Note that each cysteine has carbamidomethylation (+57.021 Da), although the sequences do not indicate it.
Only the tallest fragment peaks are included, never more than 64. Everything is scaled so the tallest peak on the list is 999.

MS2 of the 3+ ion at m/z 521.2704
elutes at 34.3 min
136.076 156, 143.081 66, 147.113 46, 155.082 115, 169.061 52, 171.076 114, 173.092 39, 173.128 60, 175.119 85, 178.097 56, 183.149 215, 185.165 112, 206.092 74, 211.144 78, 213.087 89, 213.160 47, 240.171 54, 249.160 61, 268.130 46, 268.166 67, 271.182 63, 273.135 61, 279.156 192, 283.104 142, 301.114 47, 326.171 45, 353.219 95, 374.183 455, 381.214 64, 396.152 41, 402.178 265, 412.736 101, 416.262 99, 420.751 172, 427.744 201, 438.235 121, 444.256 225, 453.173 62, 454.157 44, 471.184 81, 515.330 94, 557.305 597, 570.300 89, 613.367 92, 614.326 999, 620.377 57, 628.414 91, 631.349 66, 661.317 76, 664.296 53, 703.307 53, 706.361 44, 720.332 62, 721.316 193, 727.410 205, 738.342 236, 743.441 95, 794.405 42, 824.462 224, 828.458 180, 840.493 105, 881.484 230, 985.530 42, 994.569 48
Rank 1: EGNP[Oxidation]GPLGPIGP[Oxidation]P[Oxidation]GVR (75%)
Neutral mass: 1560.789 Da
Peak assignments: 143.081 int P[Oxidation]G-CO | 155.082 int GP | 169.061 b(2)-H2O | 171.076 int P[Oxidation]G | 175.119 y(1) | 183.149 int PL-CO | 211.144 int PL | 268.130 int P[Oxidation]GP | 268.166 int GPL | 279.156 y(5)++ | 283.104 b(3)-H2O | 301.114 b(3) | 381.214 int P[Oxidation]GPL | 396.152 b(4)-H2O | 412.736 y(8)++ | 438.235 int P[Oxidation]GPLG | 444.256 y(4) | 453.173 b(5)-H2O | 454.157 b(5)-NH3 | 471.184 b(5) | 557.305 y(5) | 614.326 y(6) | 631.349 y(13)++ | 664.296 b(7)-NH3 | 720.332 b(8)-H2O | 721.316 b(8)-NH3 | 727.410 y(7) | 738.342 b(8) | 824.462 y(8) | 881.484 y(9) | 994.569 y(10)

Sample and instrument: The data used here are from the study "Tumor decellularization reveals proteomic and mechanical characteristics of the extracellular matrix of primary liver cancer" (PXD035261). The sample originates from Homo sapiens. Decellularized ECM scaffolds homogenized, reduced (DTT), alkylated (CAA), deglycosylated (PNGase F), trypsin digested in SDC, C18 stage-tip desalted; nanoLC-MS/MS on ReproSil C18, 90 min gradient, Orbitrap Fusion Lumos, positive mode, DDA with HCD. Cleaved with trypsin. How were the spectra acquired? On Orbitrap Fusion Lumos, using HCD.